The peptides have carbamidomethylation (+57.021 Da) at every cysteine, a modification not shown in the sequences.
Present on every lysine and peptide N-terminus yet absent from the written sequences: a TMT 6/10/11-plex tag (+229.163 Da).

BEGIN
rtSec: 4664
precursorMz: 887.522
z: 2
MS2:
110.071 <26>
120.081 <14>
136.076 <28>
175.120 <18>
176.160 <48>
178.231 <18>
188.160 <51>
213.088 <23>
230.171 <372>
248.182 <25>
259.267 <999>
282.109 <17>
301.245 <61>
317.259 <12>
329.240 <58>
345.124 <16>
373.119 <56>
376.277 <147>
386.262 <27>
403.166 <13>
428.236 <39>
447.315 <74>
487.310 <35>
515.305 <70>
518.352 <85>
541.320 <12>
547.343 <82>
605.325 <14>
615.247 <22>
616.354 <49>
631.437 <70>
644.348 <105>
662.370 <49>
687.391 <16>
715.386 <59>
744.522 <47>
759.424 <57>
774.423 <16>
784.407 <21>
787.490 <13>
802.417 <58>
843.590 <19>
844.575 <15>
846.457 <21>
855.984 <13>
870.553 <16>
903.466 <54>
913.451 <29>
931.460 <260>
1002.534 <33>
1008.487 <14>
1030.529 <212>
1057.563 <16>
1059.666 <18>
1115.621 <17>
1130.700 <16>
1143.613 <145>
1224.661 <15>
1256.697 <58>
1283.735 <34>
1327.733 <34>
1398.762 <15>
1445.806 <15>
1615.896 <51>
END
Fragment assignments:
y1 +K: 376.277
y2 +A: 447.315
y3 +A: 518.352
y4 +I: 631.437
y5 +I: 744.522
y6 +V: 843.590
y8 +SE: 1059.666
y9 +A: 1130.700
y12 +GEE: 1445.806
b1 +V: 329.240
b2 +G: 386.262
b3 +E: 515.305
b4 +E: 644.348
b5 +A: 715.386
b6 +S: 802.417
b7 +E: 931.460
b8 +V: 1030.529
b9 +I: 1143.613
b10 +I: 1256.697
b11 +A: 1327.733
b12 +A: 1398.762
b6-18: 784.407
b7-18: 913.451
a1: 301.245
a3: 487.310
a4: 616.354
a5: 687.391
a6: 774.423
a7: 903.466
a8: 1002.534
a9: 1115.621
intact tag: 230.171
What it could be:
1) VGEEASEVIIAAK	0.99
Chemical formula: C73[13C]8H138N16[15N]2O25; Calculated monoisotopic mass: 1773.0290 Da; Matched intensity: 55%; Bonds covered: 12 of 12; Protein: Histidine biosynthesis bifunctional protein HisIE (hisI, O34912); Protein positions: 152-164; Taxon: Bacillus subtilis

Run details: In terms of species, the sample is from Bacillus subtilis PY79. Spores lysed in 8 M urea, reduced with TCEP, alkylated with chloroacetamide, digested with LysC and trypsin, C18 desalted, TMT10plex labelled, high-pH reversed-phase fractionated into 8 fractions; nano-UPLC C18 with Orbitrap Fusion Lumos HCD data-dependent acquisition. Sample details: strain: PY79; material: mature spores; extract: high pH reversed-phase peptide fraction; fraction: 3. The digesting enzyme was trypsin.